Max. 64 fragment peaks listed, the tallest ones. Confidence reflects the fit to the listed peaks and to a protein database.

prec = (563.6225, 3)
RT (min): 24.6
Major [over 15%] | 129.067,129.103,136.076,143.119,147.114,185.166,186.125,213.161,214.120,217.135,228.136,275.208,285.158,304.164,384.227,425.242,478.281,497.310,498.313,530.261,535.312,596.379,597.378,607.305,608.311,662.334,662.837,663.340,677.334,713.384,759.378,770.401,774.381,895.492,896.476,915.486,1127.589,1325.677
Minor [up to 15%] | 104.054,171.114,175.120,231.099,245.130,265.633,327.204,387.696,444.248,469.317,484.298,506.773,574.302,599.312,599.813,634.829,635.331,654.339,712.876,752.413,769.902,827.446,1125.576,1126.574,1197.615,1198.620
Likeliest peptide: MKLHELYPFPEER, 0.98
Elemental formula: C78H117N19O21S; Error: +3.8 ppm; Backbone bonds with an ion: 6 of 12; From protein: Large ribosomal subunit protein uL15 (rplO, A0A4P6HP19); Observed mass: 1687.846 Da; Order not fixed by the main ion series: M1-L6, P10-E11
Matched peaks: 104.054 immonium M | 136.076 immonium Y | 175.120 y1 | 265.633 y4++ | 304.164 y2 | 387.696 y6++ | 506.773 b8++ | 530.261 y4 | 677.334 y5 | 752.413 b6 | 770.401 y12-H2O++ | 774.381 y6 | 915.486 b7

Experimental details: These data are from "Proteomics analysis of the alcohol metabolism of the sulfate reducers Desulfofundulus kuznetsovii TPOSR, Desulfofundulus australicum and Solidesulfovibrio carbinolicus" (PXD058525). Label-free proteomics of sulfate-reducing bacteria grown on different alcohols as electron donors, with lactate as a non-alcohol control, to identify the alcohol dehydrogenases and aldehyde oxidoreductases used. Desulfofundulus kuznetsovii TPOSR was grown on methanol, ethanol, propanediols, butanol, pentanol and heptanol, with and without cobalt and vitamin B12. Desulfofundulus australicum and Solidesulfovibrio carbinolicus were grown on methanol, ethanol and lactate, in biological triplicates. Recorded for this sample: material: cells; genotype: wild type; treatment: electron donor: ethanol; dose: 20 mM; medium: sulfate basal medium with cobalt and vitamin B12; time: mid-exponential phase. The digestion used trypsin. Measured on Orbitrap Exploris 480 (HCD).